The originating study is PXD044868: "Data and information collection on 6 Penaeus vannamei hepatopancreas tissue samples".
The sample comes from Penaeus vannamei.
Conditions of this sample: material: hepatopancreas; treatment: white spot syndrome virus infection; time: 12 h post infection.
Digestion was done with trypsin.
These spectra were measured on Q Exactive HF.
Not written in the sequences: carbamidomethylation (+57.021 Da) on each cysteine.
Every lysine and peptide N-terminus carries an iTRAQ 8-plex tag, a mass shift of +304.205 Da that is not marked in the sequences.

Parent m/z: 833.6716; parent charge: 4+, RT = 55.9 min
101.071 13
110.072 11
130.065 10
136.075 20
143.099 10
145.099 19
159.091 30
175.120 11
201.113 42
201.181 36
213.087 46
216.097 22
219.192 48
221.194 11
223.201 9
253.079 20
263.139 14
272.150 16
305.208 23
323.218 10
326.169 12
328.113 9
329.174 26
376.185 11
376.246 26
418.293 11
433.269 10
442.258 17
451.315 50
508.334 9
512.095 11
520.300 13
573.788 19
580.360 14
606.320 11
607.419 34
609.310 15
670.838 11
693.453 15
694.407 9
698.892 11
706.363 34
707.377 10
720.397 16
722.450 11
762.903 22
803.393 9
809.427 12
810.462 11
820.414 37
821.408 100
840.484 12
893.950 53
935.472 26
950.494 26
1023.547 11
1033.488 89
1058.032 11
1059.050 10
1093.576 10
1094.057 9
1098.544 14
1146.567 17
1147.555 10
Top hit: AGSWDPDIASQLFDLAELCTDDKR
Probability: 99%
Modifications: only the fixed ones
Formula: C131[13C]14H227N37[15N]2O48S
Protein match: non-specific serine/threonine protein kinase (G5CJW2)
Residues: 494-517
Species: Penaeus vannamei
Neutral mass: 3330.657 Da
Order not fixed by the main ion series: W4-D5, P6-D7, S10-Q11, C19-D21
Fragment assignments:
b5	821.408
b7	1033.488
y12²⁺	893.950
int DP	213.087
y11²⁺	820.414
y2	607.419
y9²⁺	706.363
immonium W	159.091
y13²⁺	950.494
b1	376.246
y10²⁺	762.903
int SQ	216.097
b8	1146.567
y6	1098.544
b3	520.300
immonium Q	101.071
int PDI	326.169
y7²⁺	606.320
y1	175.120
y8²⁺	670.838
y15²⁺	1058.032
int LFD	376.185
y3	722.450
y16²⁺	1093.576
b2	433.269
int DPD	328.113
b5-H2O	803.393